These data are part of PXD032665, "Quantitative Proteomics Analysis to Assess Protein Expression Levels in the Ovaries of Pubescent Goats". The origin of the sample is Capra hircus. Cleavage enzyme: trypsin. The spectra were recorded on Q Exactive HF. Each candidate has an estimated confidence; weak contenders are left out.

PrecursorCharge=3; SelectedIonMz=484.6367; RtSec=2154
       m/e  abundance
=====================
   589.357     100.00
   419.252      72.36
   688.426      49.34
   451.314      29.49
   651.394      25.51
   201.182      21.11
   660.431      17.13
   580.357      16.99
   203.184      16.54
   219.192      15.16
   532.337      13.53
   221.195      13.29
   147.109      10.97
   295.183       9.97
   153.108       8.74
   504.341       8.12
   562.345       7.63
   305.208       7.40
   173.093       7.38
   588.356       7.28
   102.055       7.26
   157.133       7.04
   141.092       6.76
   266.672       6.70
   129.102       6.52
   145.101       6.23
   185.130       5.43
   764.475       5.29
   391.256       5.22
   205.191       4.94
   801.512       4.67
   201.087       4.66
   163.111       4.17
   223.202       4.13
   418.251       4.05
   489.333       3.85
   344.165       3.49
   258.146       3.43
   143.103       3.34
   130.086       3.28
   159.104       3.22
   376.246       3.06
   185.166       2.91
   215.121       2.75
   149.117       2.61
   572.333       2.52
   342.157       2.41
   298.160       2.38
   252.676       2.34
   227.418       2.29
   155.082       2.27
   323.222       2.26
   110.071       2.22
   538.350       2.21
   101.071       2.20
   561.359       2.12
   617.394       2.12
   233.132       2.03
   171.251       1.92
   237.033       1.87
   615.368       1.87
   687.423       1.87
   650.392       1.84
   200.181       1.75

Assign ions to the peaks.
{"451.314": "y1 +K[iTRAQ8plex]", "580.357": "y2 +E", "651.394": "y3 +A", "764.475": "y4 +I", "419.252": "b1 +[iTRAQ8plex]-N", "532.337": "b2 +I", "589.357": "b3 +G", "688.426": "b4 +V", "801.512": "b5 +I", "562.345": "y2-18", "572.333": "b3-17", "391.256": "a1", "504.341": "a2", "561.359": "a3", "660.431": "a4", "173.093": "AE-28 internal", "201.087": "AE internal", "102.055": "Imm-E", "305.208": "whole tag"}

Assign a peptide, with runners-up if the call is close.
[iTRAQ8plex]-NIGVIAEK[iTRAQ8plex]
Conf.: 99%